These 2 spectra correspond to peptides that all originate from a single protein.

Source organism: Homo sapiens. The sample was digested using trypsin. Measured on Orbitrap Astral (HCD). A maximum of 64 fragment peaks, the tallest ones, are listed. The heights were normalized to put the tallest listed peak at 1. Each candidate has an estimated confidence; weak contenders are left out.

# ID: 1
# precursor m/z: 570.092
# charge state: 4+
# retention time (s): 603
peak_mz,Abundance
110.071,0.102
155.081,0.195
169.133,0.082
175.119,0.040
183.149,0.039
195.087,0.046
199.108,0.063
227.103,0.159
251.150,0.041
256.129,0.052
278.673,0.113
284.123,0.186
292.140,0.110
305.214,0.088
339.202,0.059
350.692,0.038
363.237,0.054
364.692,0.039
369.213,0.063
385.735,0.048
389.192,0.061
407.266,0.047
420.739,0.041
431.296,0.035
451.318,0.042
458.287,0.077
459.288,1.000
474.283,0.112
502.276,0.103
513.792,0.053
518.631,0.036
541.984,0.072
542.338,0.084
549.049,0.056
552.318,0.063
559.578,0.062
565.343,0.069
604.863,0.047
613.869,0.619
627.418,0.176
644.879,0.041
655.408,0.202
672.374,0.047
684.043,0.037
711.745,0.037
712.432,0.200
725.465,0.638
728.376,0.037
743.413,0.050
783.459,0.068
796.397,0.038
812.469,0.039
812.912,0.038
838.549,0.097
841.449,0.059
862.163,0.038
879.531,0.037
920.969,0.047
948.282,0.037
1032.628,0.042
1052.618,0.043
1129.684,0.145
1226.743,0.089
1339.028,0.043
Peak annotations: 175.119 is y1, 725.465 is y6, 363.237 is y6²⁺, 838.549 is y7, 1032.628 is y9, 1129.684 is y10, 565.343 is y10²⁺, 1226.743 is y11, 613.869 is y11²⁺, 783.459 is y14²⁺, 459.288 is b2, 655.408 is b4, 712.432 is b5, 431.296 is a2, 627.418 is a4, 155.081 is internal GP, 195.087 is internal GH, 199.108 is internal PE-CO, 227.103 is internal PE, 251.150 is internal HI, 284.123 is internal GPE, 292.140 is internal PGH, 339.202 is internal PIQ, 389.192 is internal PPGH, 502.276 is internal PPGHI, 110.071 is imm. H, 305.214 is intact tag
Candidates, best first:
#1 (tmtpro)-PGPVGPELPPGHIPIQVIR	0.99

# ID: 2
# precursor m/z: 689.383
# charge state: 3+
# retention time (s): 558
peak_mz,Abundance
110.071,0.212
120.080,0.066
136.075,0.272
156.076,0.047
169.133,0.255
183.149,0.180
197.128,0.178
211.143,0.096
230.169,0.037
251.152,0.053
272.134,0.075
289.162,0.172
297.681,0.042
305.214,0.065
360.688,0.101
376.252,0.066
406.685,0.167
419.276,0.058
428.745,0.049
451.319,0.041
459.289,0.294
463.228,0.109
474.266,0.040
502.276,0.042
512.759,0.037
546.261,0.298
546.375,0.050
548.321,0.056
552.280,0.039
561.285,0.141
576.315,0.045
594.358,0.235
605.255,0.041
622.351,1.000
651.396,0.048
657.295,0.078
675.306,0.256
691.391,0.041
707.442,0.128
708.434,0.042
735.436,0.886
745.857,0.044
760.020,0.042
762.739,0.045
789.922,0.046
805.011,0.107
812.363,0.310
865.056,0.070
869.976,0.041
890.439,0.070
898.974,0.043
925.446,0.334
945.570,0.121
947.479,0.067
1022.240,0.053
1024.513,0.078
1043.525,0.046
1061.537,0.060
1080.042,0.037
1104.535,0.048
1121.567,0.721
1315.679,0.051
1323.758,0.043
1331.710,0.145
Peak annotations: 289.162 is y2, 546.261 is y5, 675.306 is y6, 812.363 is y7, 406.685 is y7²⁺, 925.446 is y8, 463.228 is y8²⁺, 1024.513 is y9, 512.759 is y9²⁺, 1121.567 is y10, 561.285 is y10²⁺, 1331.710 is y12, 459.289 is b2, 622.351 is b3, 735.436 is b4, 945.570 is b6, 272.134 is y2-NH3, 657.295 is y6-H2O, 1104.535 is y10-NH3, 552.280 is y10-H2O²⁺, 594.358 is a3, 707.442 is a4, 169.133 is internal PV-CO, 183.149 is internal IP-CO, 197.128 is internal PV, 211.143 is internal IP, 251.152 is internal LH, 576.315 is internal PVLHE, 110.071 is imm. H, 136.075 is imm. Y, 305.214 is intact tag
Candidates, best first:
#1 (tmtpro)-PGYIPIPVLHEGAENR	0.99

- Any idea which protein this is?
  BAG family molecular chaperone regulator 3 (BAG3, O95817).

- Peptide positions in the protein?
  PGYIPIPVLHEGAENR (91-106), PGPVGPELPPGHIPIQVIR (325-343).

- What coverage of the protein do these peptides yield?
  Out of 575 residues, 35; that is 6%.